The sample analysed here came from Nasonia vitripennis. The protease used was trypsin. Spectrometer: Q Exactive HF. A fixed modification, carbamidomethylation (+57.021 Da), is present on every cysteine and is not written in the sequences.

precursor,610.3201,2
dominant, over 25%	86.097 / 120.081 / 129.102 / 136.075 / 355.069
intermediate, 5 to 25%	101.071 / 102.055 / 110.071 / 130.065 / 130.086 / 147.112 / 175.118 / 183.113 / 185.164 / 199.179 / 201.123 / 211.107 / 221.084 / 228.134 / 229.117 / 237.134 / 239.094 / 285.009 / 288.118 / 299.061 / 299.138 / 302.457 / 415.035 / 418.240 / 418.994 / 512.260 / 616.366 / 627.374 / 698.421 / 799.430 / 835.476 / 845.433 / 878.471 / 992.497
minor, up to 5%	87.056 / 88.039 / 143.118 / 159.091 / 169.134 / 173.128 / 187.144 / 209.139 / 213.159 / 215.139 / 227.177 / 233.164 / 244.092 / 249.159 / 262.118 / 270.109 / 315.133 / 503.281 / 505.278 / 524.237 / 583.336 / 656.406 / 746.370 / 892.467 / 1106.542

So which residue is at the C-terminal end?
Residue: lysine (K).

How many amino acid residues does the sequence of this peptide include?
10 residues in total.

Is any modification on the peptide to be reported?
No, nothing to report.

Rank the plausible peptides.
INFNDLNELK
Reliability: 99%
Other possibilities: none

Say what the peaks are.
y(1) +K (147.112); y(4) +NEL (503.281); y(5) +L (616.366); y(7) +ND (845.433); y(8) +F (992.497); y(9) +N (1106.542); b(2) +IN (228.134); y(1)-H2O (129.102); y(1)-NH3 (130.086); b(2)-NH3 (211.107); imm L/I (86.097); imm N (87.056); imm D (88.039); imm E (102.055); imm F (120.081)

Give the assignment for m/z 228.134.
m/z 228.134 corresponds to b(2), i.e. the first 2 residues (IN), charge 1+.

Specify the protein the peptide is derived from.
Protein arginine N-methyltransferase 9-like (A0A7M7GDP5), residues 348 to 357; number of other genes with the same peptide: 1.